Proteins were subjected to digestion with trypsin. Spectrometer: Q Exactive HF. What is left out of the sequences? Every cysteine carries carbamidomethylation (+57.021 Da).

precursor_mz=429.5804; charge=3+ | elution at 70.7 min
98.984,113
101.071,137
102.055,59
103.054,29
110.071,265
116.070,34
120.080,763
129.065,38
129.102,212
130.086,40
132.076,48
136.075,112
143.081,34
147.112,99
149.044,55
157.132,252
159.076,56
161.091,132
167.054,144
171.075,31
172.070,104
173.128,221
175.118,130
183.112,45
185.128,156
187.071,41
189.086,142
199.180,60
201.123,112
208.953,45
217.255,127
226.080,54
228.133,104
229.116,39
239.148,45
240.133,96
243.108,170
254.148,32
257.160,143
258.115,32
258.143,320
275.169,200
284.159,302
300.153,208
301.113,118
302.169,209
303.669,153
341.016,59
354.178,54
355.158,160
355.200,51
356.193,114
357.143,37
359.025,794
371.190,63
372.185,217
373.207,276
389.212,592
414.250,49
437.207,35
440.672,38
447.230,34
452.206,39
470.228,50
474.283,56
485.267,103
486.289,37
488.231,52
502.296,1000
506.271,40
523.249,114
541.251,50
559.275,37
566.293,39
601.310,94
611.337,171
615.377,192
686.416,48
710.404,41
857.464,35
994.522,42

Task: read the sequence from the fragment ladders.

Charge 3+ and m/z 429.5804 put the neutral mass of the precursor at 1285.719 Da.

y ions: C-terminus first, starting mass water plus a proton (19.018):
y1 147.112: +128.094 = K
y2 275.169: +128.057 = Q
y3 389.212: +114.043 = N
y4 502.296: +113.084 = L/I
y5 615.377: +113.081 = L/I
y6 686.416: +71.039 = A
Interval from the last y ion to the full peptide (MH+): 600.31 = an unassigned stretch

Stepping through the b ions from the N-terminus, beginning from a proton (1.007):
b2 189.086: +188.079 = perhaps G + M, or S + T (order unknown)
b3 302.169: +113.083 = L/I
b4 373.207: +71.038 = A
b5 486.289: +113.082 = L/I
b6 601.310: +115.021 = D

Partial sequence: [gap 188.079]LALDALLNQK. Mass does not tell L from I, so L stands for either.

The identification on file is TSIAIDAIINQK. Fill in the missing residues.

The gap of 188.079 is TS, calculated 188.080.
Whole peptide: calculated 1285.724 Da, measured 1285.719.

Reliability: 99%
Peak labels:
ion	m/z
immonium Q	101.071
y1-H2O	129.102
y1-NH3	130.086
y1	147.112
a2	161.091
b2-H2O	171.075
b2	189.086
y2-H2O	257.160
y2-NH3	258.143
y2	275.169
b3-H2O	284.159
internal AID	300.153
b3	302.169
internal INQ	356.193
internal AIDA	371.190
y3-NH3	372.185
b4	373.207
y3	389.212
y4-NH3	485.267
b5	486.289
y4	502.296
b6	601.310
y5	615.377
y6	686.416
Further peaks fit a co-eluting peptide: NGEIVTVDAIHHLTHSMLR (5+), giving b2 172.070, y1 175.118, b3 301.113, y4 506.271, y7 857.464, y8 994.522